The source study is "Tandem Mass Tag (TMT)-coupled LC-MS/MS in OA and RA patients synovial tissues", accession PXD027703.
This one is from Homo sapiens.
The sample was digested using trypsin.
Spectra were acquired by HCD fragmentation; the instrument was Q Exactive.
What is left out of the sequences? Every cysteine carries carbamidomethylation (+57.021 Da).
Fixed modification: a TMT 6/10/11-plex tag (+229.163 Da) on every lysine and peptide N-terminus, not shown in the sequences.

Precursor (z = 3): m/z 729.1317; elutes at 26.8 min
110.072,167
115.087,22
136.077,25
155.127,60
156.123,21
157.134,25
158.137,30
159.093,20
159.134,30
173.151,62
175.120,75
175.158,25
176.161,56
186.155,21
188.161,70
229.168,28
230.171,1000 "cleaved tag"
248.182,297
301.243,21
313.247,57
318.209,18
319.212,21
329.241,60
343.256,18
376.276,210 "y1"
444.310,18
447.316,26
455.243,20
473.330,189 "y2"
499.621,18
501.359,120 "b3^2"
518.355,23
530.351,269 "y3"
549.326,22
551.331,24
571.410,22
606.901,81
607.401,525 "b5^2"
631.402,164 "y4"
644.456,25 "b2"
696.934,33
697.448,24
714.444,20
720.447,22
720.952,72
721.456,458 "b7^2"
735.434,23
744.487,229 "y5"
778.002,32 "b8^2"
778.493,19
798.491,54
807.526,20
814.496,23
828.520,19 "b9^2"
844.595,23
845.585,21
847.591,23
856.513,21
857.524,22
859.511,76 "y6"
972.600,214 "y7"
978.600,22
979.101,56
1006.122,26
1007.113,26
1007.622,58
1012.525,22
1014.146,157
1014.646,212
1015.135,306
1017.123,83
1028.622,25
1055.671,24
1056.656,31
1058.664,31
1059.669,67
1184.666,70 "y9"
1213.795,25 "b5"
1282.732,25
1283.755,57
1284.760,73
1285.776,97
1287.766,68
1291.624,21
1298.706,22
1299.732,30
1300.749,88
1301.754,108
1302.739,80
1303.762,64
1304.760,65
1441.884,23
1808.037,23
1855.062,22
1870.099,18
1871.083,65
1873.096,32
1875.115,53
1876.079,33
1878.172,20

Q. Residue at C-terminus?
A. Lysine (K)

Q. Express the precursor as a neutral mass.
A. It is 2184.373 Da, since (m/z − 1.00728) × 3 gives that value.

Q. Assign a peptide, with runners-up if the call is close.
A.
1. GKKPDIDITGPK - 99%

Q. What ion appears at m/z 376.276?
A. m/z 376.276 represents y1, namely the last residue (K), charge 1+.

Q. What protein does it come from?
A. Neuroblast differentiation-associated protein AHNAK (AHNAK, Q09666), residues 3373 to 3384.

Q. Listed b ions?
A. b2, b3, b5, b7, b8 and b9.